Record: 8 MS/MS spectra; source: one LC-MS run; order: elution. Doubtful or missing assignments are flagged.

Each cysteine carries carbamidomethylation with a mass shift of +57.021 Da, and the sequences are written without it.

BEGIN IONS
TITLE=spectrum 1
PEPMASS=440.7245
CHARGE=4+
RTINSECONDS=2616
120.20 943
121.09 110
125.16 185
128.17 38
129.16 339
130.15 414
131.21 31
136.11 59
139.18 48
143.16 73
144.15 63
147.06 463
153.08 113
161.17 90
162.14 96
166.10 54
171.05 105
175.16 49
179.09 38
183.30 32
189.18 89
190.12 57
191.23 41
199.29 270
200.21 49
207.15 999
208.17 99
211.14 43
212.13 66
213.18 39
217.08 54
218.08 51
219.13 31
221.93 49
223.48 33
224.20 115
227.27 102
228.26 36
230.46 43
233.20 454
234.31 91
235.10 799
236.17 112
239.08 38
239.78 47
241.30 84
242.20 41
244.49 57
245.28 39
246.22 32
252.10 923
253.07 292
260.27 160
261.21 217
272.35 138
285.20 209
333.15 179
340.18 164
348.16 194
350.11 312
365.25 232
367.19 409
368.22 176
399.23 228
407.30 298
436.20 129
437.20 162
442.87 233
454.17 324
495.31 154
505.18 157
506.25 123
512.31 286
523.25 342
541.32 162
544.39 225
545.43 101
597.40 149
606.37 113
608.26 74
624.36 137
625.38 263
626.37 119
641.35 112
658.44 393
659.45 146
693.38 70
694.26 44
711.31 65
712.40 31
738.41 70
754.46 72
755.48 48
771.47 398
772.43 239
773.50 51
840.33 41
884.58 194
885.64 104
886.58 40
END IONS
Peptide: NHDSSTSFLLNHFLK
Assignment confidence: secure
Close rivals: none
PTMs: none
Monoisotopic mass: 1758.8689 Da
Bond coverage: 12 of 14
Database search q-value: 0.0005
Fragment matches: 120.20 (immonium F) | 129.16 (y1-18) | 130.15 (y1-17) | 147.06 (y1) | 224.20 (a2) | 235.10 (b2-17) | 252.10 (b2) | 260.27 (y2) | 350.11 (b3-17) | 365.25 (b7(2+)) | 367.19 (b3) | 407.30 (y3) | 437.20 (b4-17) | 442.87 (y7(2+)) | 454.17 (b4) | 495.31 (b9(2+)) | 523.25 (b5-18) | 541.32 (b5) | 544.39 (y4) | 545.43 (y4 isotope) | 641.35 (y5-17) | 658.44 (y5) | 659.45 (y5 isotope) | 711.31 (b7-18) | 712.40 (b7-18 isotope) | 754.46 (y6-17) | 771.47 (y6) | 772.43 (y6 isotope) | 884.58 (y7) | 885.64 (y7 isotope)

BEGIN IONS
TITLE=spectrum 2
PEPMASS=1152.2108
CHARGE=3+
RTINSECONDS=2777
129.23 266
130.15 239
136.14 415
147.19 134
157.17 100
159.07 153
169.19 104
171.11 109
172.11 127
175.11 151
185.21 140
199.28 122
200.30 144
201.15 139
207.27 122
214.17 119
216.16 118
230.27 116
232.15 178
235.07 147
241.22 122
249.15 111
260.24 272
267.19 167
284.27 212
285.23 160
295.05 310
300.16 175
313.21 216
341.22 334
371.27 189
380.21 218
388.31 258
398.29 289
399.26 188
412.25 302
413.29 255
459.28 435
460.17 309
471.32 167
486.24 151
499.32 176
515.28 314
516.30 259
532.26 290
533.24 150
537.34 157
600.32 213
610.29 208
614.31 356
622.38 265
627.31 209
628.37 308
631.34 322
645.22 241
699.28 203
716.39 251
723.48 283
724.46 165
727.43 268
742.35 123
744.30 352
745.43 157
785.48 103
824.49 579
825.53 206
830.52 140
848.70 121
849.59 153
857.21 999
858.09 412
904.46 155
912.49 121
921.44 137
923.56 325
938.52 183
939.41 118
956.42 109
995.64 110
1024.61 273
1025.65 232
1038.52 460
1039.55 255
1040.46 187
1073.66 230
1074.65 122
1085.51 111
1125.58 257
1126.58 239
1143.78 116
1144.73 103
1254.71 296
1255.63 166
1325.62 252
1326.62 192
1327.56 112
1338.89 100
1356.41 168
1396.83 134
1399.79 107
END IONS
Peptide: IGNCAEVPGWASQNGGTTGGGSAAETTVTTYAQLK
Assignment confidence: secure
Close rivals: none
PTMs: only the fixed ones
Monoisotopic mass: 3453.6107 Da
Bond coverage: 16 of 34
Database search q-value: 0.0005
Fragment matches: 136.14 (immonium Y) | 147.19 (y1) | 159.07 (immonium W) | 171.11 (b2) | 230.27 (y4(2+)) | 260.24 (y2) | 267.19 (b3-18) | 371.27 (y3-17) | 388.31 (y3) | 459.28 (y4) | 622.38 (y5) | 627.31 (b6-18) | 645.22 (b6) | 716.39 (a7) | 723.48 (y6) | 724.46 (y6 isotope) | 744.30 (b7) | 745.43 (b7 isotope) | 824.49 (y7) | 825.53 (y7 isotope) | 923.56 (y8) | 1024.61 (y9) | 1125.58 (y10) | 1254.71 (y11) | 1255.63 (y11 isotope) | 1325.62 (y12) | 1326.62 (y12 isotope) | 1356.41 (y28(2+)) | 1396.83 (y13)

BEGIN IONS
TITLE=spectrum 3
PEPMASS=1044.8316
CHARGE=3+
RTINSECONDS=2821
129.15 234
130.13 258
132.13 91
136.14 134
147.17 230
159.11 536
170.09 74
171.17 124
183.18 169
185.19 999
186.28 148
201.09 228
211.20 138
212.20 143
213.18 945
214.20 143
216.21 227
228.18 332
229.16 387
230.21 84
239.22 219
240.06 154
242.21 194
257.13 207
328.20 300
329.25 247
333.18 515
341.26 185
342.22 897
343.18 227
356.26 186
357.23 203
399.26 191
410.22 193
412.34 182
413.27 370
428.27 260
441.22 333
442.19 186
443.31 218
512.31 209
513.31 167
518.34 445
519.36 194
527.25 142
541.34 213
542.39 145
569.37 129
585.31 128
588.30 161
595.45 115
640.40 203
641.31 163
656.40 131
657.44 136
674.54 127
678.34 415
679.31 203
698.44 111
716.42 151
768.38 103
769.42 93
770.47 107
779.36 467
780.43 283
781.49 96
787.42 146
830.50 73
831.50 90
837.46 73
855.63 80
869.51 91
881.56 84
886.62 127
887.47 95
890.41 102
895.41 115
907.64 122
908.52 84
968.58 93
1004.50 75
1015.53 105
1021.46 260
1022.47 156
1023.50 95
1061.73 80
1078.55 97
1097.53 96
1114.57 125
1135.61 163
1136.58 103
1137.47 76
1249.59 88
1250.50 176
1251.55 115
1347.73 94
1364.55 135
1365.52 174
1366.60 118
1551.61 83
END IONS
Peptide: IVEVAGASTASGAIVQQWDNNNQTCGQWK
Assignment confidence: secure
Close rivals: none
PTMs: only the fixed ones
Monoisotopic mass: 3131.4731 Da
Bond coverage: 16 of 28
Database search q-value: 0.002
Fragment matches: 129.15 (y1-18) | 130.13 (y1-17) | 147.17 (y1) | 159.11 (immonium W) | 185.19 (a2) | 213.18 (b2) | 333.18 (y2) | 342.22 (b3) | 413.27 (a4) | 441.22 (b4) | 512.31 (b5) | 518.34 (y4) | 519.36 (y4 isotope) | 541.34 (a6) | 569.37 (b6) | 640.40 (b7) | 678.34 (y5) | 679.31 (y5 isotope) | 779.36 (y6) | 780.43 (y6 isotope) | 890.41 (y7-17) | 1004.50 (y8-17) | 1015.53 (a12) | 1021.46 (y8) | 1022.47 (y8 isotope) | 1114.57 (b13) | 1135.61 (y9) | 1136.58 (y9 isotope) | 1249.59 (y10) | 1364.55 (y11)

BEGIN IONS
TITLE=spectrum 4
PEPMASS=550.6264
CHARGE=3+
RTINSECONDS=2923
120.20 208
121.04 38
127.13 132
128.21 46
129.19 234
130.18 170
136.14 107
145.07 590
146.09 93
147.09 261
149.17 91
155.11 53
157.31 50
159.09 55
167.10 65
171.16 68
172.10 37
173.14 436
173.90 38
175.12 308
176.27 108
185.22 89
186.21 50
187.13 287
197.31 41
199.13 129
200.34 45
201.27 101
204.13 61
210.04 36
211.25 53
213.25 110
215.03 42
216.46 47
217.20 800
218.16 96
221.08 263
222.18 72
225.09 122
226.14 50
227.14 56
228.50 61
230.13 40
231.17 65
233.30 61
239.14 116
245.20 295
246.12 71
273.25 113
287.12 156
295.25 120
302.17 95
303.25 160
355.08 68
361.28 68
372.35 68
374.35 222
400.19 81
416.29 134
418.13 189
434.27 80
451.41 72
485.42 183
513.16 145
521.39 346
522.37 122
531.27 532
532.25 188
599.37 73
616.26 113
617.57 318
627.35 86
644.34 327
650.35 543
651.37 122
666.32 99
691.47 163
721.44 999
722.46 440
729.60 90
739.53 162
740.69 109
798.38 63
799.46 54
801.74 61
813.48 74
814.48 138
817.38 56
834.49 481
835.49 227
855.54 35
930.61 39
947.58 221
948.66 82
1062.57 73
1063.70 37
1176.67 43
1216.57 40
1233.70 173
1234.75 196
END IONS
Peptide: ATPFGNDLLAEFAKR
Assignment confidence: secure
Close rivals: none
PTMs: none
Monoisotopic mass: 1648.8573 Da
Bond coverage: 12 of 14
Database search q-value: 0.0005
Fragment matches: 120.20 (immonium F) | 145.07 (a2) | 155.11 (b2-18) | 173.14 (b2) | 175.12 (y1) | 303.25 (y2) | 361.28 (y6(2+)) | 374.35 (y3) | 418.13 (y7(2+)) | 521.39 (y4) | 522.37 (y4 isotope) | 617.57 (y11(2+)) | 650.35 (y5) | 651.37 (y5 isotope) | 721.44 (y6) | 722.46 (y6 isotope) | 729.60 (b14-18(2+)) | 739.53 (y13(2+)) | 798.38 (b8-18) | 834.49 (y7) | 835.49 (y7 isotope) | 930.61 (y8-17) | 947.58 (y8) | 948.66 (y8 isotope) | 1062.57 (y9) | 1063.70 (y9 isotope) | 1176.67 (y10) | 1233.70 (y11)

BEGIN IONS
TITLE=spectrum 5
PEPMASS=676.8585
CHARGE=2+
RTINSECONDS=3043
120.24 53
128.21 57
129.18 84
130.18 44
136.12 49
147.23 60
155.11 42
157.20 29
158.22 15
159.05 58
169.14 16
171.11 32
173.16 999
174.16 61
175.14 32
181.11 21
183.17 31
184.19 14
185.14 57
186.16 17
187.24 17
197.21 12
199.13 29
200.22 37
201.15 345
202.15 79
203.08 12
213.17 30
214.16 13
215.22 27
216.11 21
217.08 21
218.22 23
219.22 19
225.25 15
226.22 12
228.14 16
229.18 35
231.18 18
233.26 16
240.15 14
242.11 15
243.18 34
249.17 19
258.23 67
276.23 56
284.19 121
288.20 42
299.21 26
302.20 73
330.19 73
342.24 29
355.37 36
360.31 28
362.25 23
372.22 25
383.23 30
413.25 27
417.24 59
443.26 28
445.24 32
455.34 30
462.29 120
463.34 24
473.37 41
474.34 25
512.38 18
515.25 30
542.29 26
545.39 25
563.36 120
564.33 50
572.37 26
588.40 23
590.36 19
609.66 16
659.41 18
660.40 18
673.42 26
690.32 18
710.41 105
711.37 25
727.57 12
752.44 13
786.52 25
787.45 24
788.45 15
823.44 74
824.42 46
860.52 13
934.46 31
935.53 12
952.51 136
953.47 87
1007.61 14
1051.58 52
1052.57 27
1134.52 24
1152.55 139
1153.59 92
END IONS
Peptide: TVTVELFTWEK
Assignment confidence: secure
Close rivals: none
PTMs: none
Monoisotopic mass: 1351.7024 Da
Bond coverage: 9 of 10
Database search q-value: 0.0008
Fragment matches: 120.24 (immonium F) | 129.18 (y1-18) | 147.23 (y1) | 159.05 (immonium W) | 173.16 (a2) | 183.17 (b2-18) | 201.15 (b2) | 258.23 (y2-18) | 276.23 (y2) | 284.19 (b3-18) | 302.20 (b3) | 383.23 (b4-18) | 445.24 (y3-17) | 462.29 (y3) | 463.34 (y3 isotope) | 545.39 (y4-18) | 563.36 (y4) | 564.33 (y4 isotope) | 710.41 (y5) | 711.37 (y5 isotope) | 823.44 (y6) | 824.42 (y6 isotope) | 934.46 (y7-18) | 952.51 (y7) | 953.47 (y7 isotope) | 1051.58 (y8) | 1052.57 (y8 isotope) | 1134.52 (y9-18) | 1152.55 (y9) | 1153.59 (y9 isotope)

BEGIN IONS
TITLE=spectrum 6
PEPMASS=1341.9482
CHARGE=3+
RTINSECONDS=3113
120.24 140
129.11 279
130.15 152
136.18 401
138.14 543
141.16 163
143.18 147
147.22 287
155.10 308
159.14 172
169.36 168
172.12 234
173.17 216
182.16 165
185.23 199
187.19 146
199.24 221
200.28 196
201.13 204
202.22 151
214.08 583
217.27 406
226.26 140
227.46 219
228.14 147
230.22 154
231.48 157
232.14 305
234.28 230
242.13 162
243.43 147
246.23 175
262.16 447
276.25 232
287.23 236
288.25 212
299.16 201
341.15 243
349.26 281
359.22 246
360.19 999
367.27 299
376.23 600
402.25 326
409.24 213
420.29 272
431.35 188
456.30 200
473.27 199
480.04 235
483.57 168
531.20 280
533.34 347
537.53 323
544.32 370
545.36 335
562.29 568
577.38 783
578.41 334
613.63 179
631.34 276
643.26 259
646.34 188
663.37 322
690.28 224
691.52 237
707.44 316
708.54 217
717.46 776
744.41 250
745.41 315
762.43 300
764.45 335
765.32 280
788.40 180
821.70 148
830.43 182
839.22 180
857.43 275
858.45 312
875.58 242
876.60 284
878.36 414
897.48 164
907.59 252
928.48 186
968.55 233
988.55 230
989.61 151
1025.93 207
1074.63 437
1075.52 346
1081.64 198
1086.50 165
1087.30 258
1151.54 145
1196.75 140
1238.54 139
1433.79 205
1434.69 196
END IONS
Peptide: ITQGYQAILYQDDNFGGASTVINSDNSCLNTTWNDK
Assignment confidence: probable
Close rivals: none
PTMs: only the fixed ones
Monoisotopic mass: 4022.8229 Da
Bond coverage: 13 of 35
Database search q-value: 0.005
Fragment matches: 120.24 (immonium F) | 129.11 (y1-18) | 136.18 (immonium Y) | 147.22 (y1) | 159.14 (immonium W) | 187.19 (a2) | 262.16 (y2) | 359.22 (y3-17) | 376.23 (y3) | 544.32 (y4-18) | 562.29 (y4) | 646.34 (y5-17) | 663.37 (y5) | 691.52 (b6) | 744.41 (b7-18) | 745.41 (b7-17) | 762.43 (b7) | 764.45 (y6) | 858.45 (b8-17) | 875.58 (b8) | 878.36 (y7) | 988.55 (b9) | 989.61 (b9 isotope) | 1151.54 (y9) | 1238.54 (y10)

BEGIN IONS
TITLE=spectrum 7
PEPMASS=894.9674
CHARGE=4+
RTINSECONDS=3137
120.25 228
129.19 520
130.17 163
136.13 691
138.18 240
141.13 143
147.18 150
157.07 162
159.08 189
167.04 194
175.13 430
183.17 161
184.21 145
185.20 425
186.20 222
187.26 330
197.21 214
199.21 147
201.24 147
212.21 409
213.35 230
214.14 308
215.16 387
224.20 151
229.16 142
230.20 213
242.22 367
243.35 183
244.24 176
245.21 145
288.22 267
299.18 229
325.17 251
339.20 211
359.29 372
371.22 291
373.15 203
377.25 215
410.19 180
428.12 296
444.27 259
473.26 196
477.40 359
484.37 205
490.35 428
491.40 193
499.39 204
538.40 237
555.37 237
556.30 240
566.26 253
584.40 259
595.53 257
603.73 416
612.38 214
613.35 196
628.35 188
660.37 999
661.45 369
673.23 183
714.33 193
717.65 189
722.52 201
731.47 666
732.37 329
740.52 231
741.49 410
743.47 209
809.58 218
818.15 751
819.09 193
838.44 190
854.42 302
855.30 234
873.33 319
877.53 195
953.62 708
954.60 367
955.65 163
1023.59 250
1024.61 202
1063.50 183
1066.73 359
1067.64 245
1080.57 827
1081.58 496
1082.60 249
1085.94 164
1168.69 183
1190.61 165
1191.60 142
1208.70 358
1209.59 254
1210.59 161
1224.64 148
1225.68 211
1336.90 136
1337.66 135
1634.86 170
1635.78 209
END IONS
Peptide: KLEQQLNVITGFAGTTLQPNSGAQGEYAGLMAIR
Assignment confidence: secure
Close rivals: none
PTMs: none
Monoisotopic mass: 3575.8406 Da
Bond coverage: 18 of 33
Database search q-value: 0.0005
Fragment matches: 120.25 (immonium F) | 136.13 (immonium Y) | 175.13 (y1) | 214.14 (a2) | 224.20 (b2-18) | 242.22 (b2) | 288.22 (y2) | 359.29 (y3) | 473.26 (y4-17) | 477.40 (b8(2+)) | 490.35 (y4) | 491.40 (y4 isotope) | 499.39 (b4) | 584.40 (b10(2+)) | 660.37 (y6) | 661.45 (y6 isotope) | 731.47 (y7) | 732.37 (y7 isotope) | 740.52 (b6) | 818.15 (y16(2+)) | 854.42 (b7) | 877.53 (y8-17) | 953.62 (b8) | 954.60 (b8 isotope) | 1023.59 (y9) | 1024.61 (y9 isotope) | 1066.73 (b9) | 1067.64 (b9 isotope) | 1080.57 (y10) | 1081.58 (y10 isotope) | 1190.61 (y11-18) | 1208.70 (y11) | 1209.59 (y11 isotope) | 1224.64 (b11) | 1634.86 (y16) | 1635.78 (y16 isotope)

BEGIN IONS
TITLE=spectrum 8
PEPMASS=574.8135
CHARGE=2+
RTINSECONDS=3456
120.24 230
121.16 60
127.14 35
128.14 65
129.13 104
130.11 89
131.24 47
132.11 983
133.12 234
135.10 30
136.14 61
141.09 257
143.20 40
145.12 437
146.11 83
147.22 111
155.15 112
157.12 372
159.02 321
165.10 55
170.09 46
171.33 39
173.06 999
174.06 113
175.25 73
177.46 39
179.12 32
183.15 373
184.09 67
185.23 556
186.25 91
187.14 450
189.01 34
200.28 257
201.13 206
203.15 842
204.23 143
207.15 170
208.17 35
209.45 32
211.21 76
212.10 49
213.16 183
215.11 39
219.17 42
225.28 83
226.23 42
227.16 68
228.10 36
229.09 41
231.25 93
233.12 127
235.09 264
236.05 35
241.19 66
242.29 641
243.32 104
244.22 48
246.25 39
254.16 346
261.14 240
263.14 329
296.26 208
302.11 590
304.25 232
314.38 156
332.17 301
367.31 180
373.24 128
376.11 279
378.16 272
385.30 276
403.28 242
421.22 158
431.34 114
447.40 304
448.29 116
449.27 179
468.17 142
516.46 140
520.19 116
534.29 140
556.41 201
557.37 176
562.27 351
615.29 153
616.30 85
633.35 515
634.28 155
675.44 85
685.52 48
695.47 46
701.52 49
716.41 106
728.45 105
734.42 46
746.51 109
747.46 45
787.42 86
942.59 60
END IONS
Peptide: ADDFLAIVTAL
Assignment confidence: uncertain
Close rivals: ADDFLAIVTAI (uncertain)
Fragment matches (best match): 120.24 (immonium F) | 132.11 (y1) | 159.02 (a2) | 185.23 (y2-18) | 187.14 (b2) | 203.15 (y2) | 302.11 (b3) | 304.25 (y3) | 385.30 (y4-18) | 403.28 (y4) | 421.22 (a4) | 449.27 (b4) | 516.46 (y5) | 534.29 (a5) | 562.27 (b5) | 615.29 (b6-18) | 633.35 (b6) | 634.28 (b6 isotope) | 728.45 (b7-18) | 746.51 (b7) | 747.46 (b7 isotope)

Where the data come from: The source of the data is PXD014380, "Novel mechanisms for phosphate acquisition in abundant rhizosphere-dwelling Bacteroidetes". This sample is of Flavobacterium sp. 316 origin. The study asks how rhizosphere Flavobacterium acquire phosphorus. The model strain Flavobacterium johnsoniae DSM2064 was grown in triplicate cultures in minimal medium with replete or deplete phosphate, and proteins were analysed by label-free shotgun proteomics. Sample conditions: strain: DSM2064 (UW101); treatment: phosphate replete; dose: 1.4 mM KH2PO4; medium: Minimal A medium with glucose. Cleaved with trypsin. The instrument in this experiment was Orbitrap Fusion ETD. MS2 resolution: low (0.5 m/z tolerance).